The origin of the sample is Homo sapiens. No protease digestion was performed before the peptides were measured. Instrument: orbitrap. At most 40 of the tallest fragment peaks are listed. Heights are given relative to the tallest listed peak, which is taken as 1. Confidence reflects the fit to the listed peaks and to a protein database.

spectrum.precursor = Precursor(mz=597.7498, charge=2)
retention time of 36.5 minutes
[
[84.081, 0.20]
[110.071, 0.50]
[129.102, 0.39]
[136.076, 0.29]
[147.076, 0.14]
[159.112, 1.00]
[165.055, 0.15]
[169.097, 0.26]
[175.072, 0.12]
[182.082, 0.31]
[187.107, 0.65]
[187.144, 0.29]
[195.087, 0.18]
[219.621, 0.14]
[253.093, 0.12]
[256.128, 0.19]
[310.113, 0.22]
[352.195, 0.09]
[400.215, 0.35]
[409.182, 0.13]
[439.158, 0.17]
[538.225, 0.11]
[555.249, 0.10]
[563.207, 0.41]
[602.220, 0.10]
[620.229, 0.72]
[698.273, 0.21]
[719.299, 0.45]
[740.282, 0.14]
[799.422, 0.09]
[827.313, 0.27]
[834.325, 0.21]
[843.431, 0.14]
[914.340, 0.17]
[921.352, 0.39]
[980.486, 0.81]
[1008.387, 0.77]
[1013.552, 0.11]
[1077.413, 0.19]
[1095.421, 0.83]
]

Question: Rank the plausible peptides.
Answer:
1. VSSSDVGHDEY (prob. 99%)

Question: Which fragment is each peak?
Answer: 159.112 = a2, 1095.421 = y10, 1008.387 = y9, 620.229 = y5, 187.107 = b2, 110.071 = Imm-H, 719.299 = y6, 563.207 = y4, 921.352 = y8, 182.082 = y1, 136.076 = Imm-Y, 169.097 = b2-H2O, 310.113 = internal GHD, 834.325 = y7, 1077.413 = y10-H2O, 256.128 = b3-H2O, 195.087 = internal GH, 439.158 = internal GHDE, 147.076 = internal SS-CO, 409.182 = internal DVGH, 253.093 = internal HD, 175.072 = internal SS, 602.220 = y5-H2O
Probably mixed in: TLHERFTKY (2+), giving 352.195 = b3, 843.431 = y6, 980.486 = y7, 1013.552 = b8